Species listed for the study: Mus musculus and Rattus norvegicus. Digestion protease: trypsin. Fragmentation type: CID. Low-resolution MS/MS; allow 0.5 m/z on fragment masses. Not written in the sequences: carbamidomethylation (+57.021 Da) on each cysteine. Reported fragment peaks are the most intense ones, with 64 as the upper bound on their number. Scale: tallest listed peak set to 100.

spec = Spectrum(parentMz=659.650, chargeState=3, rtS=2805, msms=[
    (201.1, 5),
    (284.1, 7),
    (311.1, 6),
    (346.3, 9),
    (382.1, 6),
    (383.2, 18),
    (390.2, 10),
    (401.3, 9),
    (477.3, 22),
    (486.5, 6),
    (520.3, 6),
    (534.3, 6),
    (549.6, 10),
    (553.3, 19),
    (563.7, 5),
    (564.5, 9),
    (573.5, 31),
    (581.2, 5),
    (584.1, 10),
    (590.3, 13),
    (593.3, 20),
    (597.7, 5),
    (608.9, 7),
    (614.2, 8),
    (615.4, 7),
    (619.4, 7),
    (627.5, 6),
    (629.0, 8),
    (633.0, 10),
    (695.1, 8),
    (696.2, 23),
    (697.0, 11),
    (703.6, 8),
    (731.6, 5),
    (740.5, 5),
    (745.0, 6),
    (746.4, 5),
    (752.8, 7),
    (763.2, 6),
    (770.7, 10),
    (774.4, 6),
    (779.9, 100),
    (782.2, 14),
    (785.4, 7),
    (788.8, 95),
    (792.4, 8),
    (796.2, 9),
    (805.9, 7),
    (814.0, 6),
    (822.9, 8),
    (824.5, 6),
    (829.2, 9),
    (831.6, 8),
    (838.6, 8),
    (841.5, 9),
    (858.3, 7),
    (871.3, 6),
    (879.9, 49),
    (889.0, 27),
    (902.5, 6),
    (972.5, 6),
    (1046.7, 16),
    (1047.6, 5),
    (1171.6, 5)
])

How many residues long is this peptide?
Number of residues: 18.

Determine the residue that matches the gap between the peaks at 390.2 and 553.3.
With a residue mass of 163.1, tyrosine (Y) matches the gap of 163.1.

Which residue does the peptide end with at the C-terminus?
Arginine, R.

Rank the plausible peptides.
{"TVTVPMYSSQTQTYGASR": "99%"}

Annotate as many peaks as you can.
201.1 b_2
284.1 b_3-H2O
383.2 b_4-H2O
390.2 y_4
401.3 b_4
549.6 y_10^2
553.3 y_5
593.3 y_11^2
740.5 y_13^2
774.4 b_7-H2O
779.9 y_14-H2O^2
782.2 y_7
785.4 b_14-H2O^2
788.8 y_14^2
792.4 b_7
814.0 b_15-H2O^2
822.9 b_15^2
838.6 y_15^2
879.9 y_16-H2O^2
889.0 y_16^2